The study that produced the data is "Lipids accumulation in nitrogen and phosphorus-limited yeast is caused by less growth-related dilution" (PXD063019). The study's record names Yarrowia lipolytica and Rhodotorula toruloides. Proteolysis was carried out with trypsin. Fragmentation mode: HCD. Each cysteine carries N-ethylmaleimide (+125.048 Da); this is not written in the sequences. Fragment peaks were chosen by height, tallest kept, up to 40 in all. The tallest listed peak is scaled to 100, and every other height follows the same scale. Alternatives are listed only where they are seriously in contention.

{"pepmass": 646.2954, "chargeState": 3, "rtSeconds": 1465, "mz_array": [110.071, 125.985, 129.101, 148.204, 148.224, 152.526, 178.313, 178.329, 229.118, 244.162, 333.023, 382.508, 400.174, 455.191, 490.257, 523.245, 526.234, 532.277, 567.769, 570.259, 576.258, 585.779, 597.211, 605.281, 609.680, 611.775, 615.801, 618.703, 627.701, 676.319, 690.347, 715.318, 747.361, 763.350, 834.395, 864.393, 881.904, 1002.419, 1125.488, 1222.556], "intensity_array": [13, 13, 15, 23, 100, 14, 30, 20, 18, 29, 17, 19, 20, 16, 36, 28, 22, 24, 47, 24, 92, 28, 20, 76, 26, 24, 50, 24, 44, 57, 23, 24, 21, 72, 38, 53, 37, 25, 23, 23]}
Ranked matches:
  SSPPASSTPSSSTSADEVSR	90%
Modifications: none | Chemical formula: C76H125N23O36 | Theoretical neutral mass: 1935.8658 Da | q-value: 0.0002 | Source protein: PapD-like protein (FGENESH: predicted gene_14.173, A0A0K3CPZ4) | Residues: 254-273 | Stretches of unproven order: P3-T8, E17-R20
Fragment matches: y4 = 490.26 | y5 = 605.28 | y6 = 676.32 | y7 = 763.35 | y8 = 864.39 | y11 = 1125.49 | y12^2 = 611.78 | y18^2 = 881.90 | b8 = 715.32